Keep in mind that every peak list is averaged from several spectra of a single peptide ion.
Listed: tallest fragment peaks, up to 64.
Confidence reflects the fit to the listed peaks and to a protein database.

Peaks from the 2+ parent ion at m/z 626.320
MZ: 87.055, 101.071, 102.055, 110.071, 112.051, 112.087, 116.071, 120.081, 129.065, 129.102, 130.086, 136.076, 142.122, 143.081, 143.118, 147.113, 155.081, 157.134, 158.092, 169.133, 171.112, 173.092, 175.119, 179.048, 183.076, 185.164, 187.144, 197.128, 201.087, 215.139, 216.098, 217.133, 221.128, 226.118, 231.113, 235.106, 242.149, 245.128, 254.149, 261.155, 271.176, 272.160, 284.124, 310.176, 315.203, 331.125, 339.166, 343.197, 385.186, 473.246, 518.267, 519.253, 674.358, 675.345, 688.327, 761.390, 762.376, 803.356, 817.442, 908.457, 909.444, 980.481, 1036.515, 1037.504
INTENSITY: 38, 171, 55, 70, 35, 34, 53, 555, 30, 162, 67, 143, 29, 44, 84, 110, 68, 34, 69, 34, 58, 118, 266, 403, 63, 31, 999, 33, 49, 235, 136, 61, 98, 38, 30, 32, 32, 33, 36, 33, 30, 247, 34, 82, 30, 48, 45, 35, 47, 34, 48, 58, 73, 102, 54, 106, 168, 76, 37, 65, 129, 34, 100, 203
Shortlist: {"TLGAFSGVSQQ[Deamidated]R": "60%", "TLGAFSGVSQ[Deamidated]QR": "40%"}
Fragment assignments, assuming the first: 187.144 a(2), 120.081 Imm-F, 175.119 y(1), 272.160 b(3), 215.139 b(2), 1037.504 y(10), 101.071 Imm-Q, 762.376 y(7), 216.098 int(SQ), 909.444 y(8), 675.345 y(6), 143.118 int(LG-CO), 158.092 y(1)-NH3, 171.112 int(LG), 519.253 y(4), 254.149 b(3)-H2O, 343.197 b(4), 980.481 y(9), 112.087 Imm-R-NH3, 197.128 b(2)-H2O, 242.149 int(LGA), 235.106 int(FS), 129.065 int(GA), 315.203 a(4)

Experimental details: In terms of species, the sample is from Escherichia coli. Peptide fragmentation: HCD.